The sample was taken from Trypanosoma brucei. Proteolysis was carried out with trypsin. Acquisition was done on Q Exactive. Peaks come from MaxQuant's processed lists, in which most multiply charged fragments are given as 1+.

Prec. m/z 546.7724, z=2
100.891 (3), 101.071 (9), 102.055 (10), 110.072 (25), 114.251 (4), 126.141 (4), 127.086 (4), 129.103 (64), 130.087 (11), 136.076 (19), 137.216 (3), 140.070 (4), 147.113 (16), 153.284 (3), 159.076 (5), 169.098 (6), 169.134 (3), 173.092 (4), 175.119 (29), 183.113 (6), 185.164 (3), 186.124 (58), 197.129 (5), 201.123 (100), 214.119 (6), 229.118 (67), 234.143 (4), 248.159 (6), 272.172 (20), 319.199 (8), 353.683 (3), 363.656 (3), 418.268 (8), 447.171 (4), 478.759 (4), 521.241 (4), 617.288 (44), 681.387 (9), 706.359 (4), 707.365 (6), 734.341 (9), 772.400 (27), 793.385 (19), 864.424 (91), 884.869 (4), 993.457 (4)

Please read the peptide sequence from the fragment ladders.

The precursor ion (m/z 546.7724, charge 2+) has a neutral mass of 1091.530 Da.

From a start of water plus a proton (19.018), the y ions read from the C-terminal end:
y1 147.113: +128.095 = K
y2 248.159: +101.046 = T
y3 319.199: +71.040 = A
y4 418.268: +99.069 = V
y6 706.359: +288.091 = a gap that fits C(+57.02) + Q (order open)
y7 793.385: +87.026 = S
y8 864.424: +71.039 = A
y9 993.457: +129.033 = E
Delta (MH+ - last y): 99.08 = V

That gives VEAS<288.091>VATK; these steps do not settle the rest.

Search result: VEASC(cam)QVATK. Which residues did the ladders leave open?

288.091: C(cam)Q, 288.089 by calculation
The peptide's calculated mass is 1091.528 Da.

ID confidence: high, 99%
Explained peaks:
* 201.123 = a2
* 864.424 = y8
* 229.118 = b2
* 129.103 = y1-H2O
* 793.385 = y7
* 147.113 = y1
* 130.087 = y1-NH3
* 102.055 = E immonium
* 101.071 = Q immonium
* 418.268 = y4
* 319.199 = y3
* 248.159 = y2
* 159.076 = int AS
* 993.457 = y9
* 706.359 = y6
* 173.092 = int AT
* 353.683 = y6 2+